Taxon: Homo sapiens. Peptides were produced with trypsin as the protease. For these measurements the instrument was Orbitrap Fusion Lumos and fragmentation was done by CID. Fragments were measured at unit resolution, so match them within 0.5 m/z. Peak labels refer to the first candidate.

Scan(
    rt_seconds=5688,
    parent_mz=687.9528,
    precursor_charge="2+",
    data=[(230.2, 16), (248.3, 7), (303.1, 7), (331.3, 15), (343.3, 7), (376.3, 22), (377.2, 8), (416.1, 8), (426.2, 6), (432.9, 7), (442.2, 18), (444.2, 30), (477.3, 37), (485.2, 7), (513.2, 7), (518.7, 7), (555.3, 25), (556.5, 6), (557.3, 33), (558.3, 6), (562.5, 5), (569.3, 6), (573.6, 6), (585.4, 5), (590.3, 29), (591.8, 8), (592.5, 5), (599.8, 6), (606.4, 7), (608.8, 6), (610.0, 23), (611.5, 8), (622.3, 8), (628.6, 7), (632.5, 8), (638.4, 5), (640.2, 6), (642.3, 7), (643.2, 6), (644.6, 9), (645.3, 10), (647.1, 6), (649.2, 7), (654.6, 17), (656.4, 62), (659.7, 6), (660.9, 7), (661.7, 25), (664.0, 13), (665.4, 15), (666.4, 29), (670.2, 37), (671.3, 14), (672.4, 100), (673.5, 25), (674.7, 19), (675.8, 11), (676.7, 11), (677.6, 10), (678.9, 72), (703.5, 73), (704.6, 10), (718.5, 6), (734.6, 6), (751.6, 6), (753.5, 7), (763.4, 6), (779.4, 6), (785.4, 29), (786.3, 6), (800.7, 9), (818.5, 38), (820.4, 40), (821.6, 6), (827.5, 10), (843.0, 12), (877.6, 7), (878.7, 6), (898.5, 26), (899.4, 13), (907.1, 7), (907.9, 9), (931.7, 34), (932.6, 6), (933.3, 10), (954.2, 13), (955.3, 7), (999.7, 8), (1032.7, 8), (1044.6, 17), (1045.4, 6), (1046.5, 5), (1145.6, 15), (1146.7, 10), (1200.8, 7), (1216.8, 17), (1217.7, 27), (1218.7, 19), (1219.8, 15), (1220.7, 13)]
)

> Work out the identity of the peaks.
376.3 y1, 477.3 y2, 590.3 y3, 703.5 y4, 818.5 y5, 931.7 y6, 1044.6 y7, 331.3 b1, 444.2 b2, 557.3 b3, 672.4 b4, 785.4 b5, 898.5 b6, 999.7 b7, 426.2 b2-H2O, 678.9 precursor-H2O^2, 558.3 b3+i, 673.5 b4+i, 704.6 y4+i, 786.3 b5+i, 899.4 b6+i, 932.6 y6+i, 1045.4 y7+i

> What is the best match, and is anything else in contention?
(tmt)-TIIDILTK(tmt) (very high)

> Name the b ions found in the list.
b1, b2, b3, b4, b5, b6 and b7.

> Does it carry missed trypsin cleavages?
None.